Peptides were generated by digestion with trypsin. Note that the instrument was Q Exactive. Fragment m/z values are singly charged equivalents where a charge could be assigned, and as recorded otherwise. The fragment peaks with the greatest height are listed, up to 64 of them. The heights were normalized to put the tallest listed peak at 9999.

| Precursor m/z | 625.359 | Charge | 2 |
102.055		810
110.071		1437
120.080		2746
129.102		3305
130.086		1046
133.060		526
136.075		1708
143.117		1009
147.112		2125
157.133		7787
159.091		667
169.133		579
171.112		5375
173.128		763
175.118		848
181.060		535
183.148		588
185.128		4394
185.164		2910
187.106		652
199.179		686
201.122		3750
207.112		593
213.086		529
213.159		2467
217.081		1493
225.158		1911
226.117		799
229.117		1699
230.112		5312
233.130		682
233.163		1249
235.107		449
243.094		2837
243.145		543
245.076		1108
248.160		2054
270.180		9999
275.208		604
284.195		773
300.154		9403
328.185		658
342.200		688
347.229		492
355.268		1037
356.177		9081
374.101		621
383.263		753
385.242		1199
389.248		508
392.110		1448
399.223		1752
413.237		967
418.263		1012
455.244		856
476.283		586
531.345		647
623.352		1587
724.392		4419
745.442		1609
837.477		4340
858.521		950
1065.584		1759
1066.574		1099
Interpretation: ALDILTFSNKK
Confidence: very high, 99%
Peaks accounted for: 120.080 [imm(F)], 129.102 [y1-18], 130.086 [y1-17], 147.112 [y1], 157.133 [a2], 185.128 [b2], 275.208 [y2], 300.154 [b3], 342.200 [LDI internal], 385.242 [a4], 389.248 [y3], 413.237 [b4], 476.283 [y4], 623.352 [y5], 724.392 [y6], 837.477 [y7], 1065.584 [y9]